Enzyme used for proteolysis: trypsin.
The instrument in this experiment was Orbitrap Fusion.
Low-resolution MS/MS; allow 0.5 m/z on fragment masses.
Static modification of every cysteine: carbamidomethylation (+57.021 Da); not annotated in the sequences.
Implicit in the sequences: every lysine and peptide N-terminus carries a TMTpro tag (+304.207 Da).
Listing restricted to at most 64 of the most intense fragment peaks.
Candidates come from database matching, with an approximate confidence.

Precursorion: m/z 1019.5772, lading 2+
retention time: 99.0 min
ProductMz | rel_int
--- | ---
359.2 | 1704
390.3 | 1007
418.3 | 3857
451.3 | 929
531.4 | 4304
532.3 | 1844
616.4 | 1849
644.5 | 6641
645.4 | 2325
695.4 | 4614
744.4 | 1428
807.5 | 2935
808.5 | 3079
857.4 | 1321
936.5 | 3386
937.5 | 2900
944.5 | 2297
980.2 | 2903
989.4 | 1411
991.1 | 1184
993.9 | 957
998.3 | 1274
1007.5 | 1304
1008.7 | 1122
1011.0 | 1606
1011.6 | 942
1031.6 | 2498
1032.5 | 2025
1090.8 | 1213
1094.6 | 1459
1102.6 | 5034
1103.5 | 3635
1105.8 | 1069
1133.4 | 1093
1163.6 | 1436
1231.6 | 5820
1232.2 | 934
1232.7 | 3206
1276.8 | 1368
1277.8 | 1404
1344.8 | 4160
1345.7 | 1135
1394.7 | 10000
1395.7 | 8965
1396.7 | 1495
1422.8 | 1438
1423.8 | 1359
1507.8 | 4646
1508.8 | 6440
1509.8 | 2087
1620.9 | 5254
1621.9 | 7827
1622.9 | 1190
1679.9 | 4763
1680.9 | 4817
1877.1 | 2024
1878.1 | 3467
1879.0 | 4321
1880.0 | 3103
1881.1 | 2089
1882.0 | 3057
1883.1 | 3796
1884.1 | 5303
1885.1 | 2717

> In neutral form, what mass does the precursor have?
2037.140 Da = 2 × (m/z − 1.00728).

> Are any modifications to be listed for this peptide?
None.

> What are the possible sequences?
LLIYEASSLQSGIPSR - 0.99

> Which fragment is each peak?
359.2 -> y3; 390.3 -> a1; 418.3 -> b1; 531.4 -> b2; 532.3 -> b2 isotope; 616.4 -> a3 or y6; 644.5 -> b3; 645.4 -> b3 isotope; 744.4 -> y7; 807.5 -> b4; 857.4 -> y8; 936.5 -> b5; 944.5 -> y9; 1007.5 -> b6; 1031.6 -> y10; 1032.5 -> y10 isotope; 1094.6 -> b7; 1102.6 -> y11; 1103.5 -> y11 isotope; 1163.6 -> b8-H2O; 1231.6 -> y12; 1276.8 -> b9-H2O; 1394.7 -> y13; 1395.7 -> y13 isotope; 1422.8 -> b10; 1423.8 -> b10 isotope; 1507.8 -> y14; 1620.9 -> y15; 1679.9 -> b13; 1680.9 -> b13 isotope

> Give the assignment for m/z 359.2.
At m/z 359.2: y3, corresponding to the last 3 residues (PSR), charge 1+.

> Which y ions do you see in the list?
y3, y7, y8, y9, y10, y11, y12, y13, y14 and y15.